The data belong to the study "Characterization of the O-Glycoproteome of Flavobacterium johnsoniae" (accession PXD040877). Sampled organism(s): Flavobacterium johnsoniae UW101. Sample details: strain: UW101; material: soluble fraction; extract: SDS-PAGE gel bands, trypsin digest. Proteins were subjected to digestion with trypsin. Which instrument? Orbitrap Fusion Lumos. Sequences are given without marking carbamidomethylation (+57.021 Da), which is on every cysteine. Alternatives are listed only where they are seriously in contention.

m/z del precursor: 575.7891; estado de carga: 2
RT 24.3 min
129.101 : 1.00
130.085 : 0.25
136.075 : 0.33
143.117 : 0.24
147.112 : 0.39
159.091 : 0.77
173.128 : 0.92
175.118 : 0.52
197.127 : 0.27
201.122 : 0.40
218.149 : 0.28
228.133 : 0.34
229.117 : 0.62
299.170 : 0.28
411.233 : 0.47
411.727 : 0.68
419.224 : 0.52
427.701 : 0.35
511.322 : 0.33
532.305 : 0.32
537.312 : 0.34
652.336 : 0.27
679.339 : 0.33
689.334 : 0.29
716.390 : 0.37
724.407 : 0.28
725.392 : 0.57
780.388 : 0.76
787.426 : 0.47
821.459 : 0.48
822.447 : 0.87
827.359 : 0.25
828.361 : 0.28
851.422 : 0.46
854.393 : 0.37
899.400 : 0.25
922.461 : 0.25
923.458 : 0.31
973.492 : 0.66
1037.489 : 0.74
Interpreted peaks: y1 147.112, y4 419.224, y5 532.305, y6 679.339, y7 780.388, y8 851.422, y9 922.461, y10 1037.489, b2 229.117, y1-H2O 129.101, y1-NH3 130.085, y7-CH4SO 716.390, y8-CH4SO 787.426, y10-CH4SO 973.492, a2 201.122, internal-IGQ 299.170
Possible sequences:
1) IN[Deamidated]AATM[Oxidation]IGQSK (confidence 99%)
Modifications: deamidation on N2 and oxidation on M6; Elemental formula: C47H83N13O18S; Monoisotopic mass: 1149.5700 Da; Mass error: -5.5 ppm; Share of listed intensity explained: 44%; Bonds covered: 8 of 10; From protein: L-glutamate gamma-semialdehyde dehydrogenase (Fjoh_1753, A5FJ30)